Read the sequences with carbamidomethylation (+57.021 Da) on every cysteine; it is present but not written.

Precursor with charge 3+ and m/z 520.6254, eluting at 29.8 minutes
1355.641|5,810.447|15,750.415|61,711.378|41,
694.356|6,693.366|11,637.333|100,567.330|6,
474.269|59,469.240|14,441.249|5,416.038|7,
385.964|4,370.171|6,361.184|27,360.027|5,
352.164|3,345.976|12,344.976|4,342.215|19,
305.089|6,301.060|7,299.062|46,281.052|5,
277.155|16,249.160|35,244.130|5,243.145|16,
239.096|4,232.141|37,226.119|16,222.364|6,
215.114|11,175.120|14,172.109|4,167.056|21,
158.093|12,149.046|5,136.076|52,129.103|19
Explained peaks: {"y1": 175.120, "y2": 232.141, "y3": 361.184, "y4": 474.269, "y5": 637.333, "y6": 750.415, "b2": 243.145, "b3": 342.215, "b6": 567.330, "b8": 711.378, "b9": 810.447, "b14 2+": 693.366, "y1-NH3": 158.093, "y2-NH3": 215.114, "b2-NH3": 226.119, "b8-NH3": 694.356, "int. SGV": 244.130, "int. LY-CO": 249.160, "int. LY": 277.155, "int. PGASG": 370.171, "int. PGASGV": 469.240, "immonium Y": 136.076}
Proposed sequence: NKVPGASGVLYLEGR (prob. 0.99)
Mods: none; Molecular formula: C69H114N20O21; Theoretical neutral mass: 1558.8467 Da; Mass error: +4.9 ppm; Explained intensity: 78%; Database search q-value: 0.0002; Precursor neutral mass: 1558.854 Da

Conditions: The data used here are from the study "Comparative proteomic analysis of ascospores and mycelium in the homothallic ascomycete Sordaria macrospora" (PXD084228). Sample source (organism): Sordaria macrospora. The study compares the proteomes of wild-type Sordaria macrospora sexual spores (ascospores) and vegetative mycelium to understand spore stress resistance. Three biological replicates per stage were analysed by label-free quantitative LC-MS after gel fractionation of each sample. Sample conditions: genotype: wild type; medium: SWG medium. The protease here was trypsin. The peptide ions were fragmented by HCD; the mass spectrometer was Q Exactive HF.